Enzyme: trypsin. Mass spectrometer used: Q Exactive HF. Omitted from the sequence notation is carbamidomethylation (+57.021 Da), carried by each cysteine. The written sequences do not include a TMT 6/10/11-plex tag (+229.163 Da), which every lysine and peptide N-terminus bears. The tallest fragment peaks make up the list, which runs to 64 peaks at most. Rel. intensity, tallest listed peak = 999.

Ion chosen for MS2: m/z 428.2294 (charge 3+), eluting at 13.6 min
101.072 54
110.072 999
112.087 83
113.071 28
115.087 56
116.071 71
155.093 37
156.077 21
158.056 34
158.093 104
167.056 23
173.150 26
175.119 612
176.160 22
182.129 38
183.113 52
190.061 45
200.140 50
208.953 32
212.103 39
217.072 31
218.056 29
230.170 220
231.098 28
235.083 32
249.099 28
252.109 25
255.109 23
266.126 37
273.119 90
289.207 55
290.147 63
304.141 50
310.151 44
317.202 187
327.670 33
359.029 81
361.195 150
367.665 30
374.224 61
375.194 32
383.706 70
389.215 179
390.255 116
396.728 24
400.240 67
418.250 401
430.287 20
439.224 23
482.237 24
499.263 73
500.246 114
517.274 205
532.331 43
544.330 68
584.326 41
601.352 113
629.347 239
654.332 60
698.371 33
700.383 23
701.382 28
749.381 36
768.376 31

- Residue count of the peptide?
  Residues: 9.

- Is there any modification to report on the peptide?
  Nope.

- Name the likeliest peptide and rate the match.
  STPNHQVDR
Confidence: confident
Not ruled out: -

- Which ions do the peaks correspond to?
  imm Q	101.072
imm H	110.072
imm R-17	112.087
y1-17	158.093
y1	175.119
int. PN	212.103
whole tag	230.170
int. NH	252.109
int. HQ	266.126
y2-17	273.119
a1	289.207
y2	290.147
b1	317.202
y5(2+)	327.670
b5-17(2+)	375.194
b5(2+)	383.706
y3	389.215
a2	390.255
b2-18	400.240
b2	418.250
b6-17(2+)	439.224
y4-18	499.263
y4-17	500.246
y4	517.274
a4	601.352
b4	629.347
y5	654.332
b5-17	749.381
y6	768.376

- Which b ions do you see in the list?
  b1, b2, b4 and b5.

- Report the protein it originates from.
  Epidermal growth factor receptor kinase substrate 8 (Eps8, Q08509), residues 514 to 522.